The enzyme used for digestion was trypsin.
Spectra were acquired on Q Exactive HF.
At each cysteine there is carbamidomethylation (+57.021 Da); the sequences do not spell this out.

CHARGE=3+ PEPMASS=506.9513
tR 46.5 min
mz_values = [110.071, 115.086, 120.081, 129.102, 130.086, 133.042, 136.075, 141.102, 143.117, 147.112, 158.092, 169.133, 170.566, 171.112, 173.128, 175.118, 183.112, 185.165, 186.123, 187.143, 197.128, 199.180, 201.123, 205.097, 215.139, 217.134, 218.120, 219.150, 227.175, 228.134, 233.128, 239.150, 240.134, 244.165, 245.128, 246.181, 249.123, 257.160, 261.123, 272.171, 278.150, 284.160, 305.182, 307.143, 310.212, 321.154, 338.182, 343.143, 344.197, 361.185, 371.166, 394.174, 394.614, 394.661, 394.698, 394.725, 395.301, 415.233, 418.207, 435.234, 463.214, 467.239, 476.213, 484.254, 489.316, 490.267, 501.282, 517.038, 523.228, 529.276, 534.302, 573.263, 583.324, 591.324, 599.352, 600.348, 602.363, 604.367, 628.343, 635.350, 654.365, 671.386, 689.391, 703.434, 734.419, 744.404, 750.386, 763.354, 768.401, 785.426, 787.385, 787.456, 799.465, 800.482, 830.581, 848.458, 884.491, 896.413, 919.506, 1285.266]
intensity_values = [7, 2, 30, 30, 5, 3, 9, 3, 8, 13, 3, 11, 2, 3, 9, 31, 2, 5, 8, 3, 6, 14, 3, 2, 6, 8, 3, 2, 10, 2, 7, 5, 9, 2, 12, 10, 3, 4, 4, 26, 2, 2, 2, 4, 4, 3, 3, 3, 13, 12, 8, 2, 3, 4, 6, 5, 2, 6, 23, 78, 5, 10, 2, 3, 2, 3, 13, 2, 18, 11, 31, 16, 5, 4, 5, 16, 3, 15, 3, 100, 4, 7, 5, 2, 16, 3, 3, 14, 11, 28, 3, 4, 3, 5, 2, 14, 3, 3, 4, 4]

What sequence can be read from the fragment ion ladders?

The precursor, m/z 506.9513 with charge state 3+, has neutral mass 1517.832 Da.

y series, C-terminal end first, starting from the mass of water plus a proton (19.018):
y1 175.118: +156.100 = R
y2 338.182: +163.064 = Y
y3 435.234: +97.052 = P
y4 534.302: +99.068 = V
y5 635.350: +101.048 = T
y6 734.419: +99.069 = V
y7 848.458: +114.039 = N
y8 919.506: +71.048 = A
Last y -> MH+ (whole peptide): 599.33 = an unread stretch

b series, reading in from the N-terminus, initial value a proton (1.007):
b2 257.160: +256.153 = perhaps K + Q (order unknown)
b4 501.282: +244.122 = perhaps F + P, or L/I + M (order unknown)
b5 600.348: +99.066 = V
b6 671.386: +71.038 = A
b7 785.426: +114.040 = N
b8 884.491: +99.065 = V

From these steps alone: <256.153><244.122>VANVTVPYR.

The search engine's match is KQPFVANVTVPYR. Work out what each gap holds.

256.153: KQ, 256.154 by calculation
244.122: PF, 244.121 by calculation
Total: 1517.835 Da calculated, 1517.832 Da from the precursor.

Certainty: confident
Assigned peaks: b(2)-H2O++ (120.08), Imm-Y (136.08), VA-CO internal (143.12), y(1)-NH3 (158.09), VP-CO internal (169.13), VA internal (171.11), VT-CO internal (173.13), y(1) (175.12), VT-H2O internal (183.11), VP internal (197.13), VT internal (201.12), PF-CO internal (217.13), y(3)++ (218.12), PY-CO internal (233.13), b(2)-H2O (239.15), b(2)-NH3 (240.13), PF internal (245.13), b(2) (257.16), PY internal (261.12), y(2)-NH3 (321.15), y(2) (338.18), PFV internal (344.20), PFVA internal (415.23), y(3)-NH3 (418.21), y(3) (435.23), b(4)-NH3 (484.25), b(4) (501.28), PFVAN internal (529.28), y(4) (534.30), y(10)++ (583.32), b(5) (600.35), PFVANV internal (628.34), y(5) (635.35), b(6)-NH3 (654.37), b(6) (671.39), y(6) (734.42), b(7)-NH3 (768.40), b(7) (785.43), y(7) (848.46), b(8) (884.49), y(8) (919.51)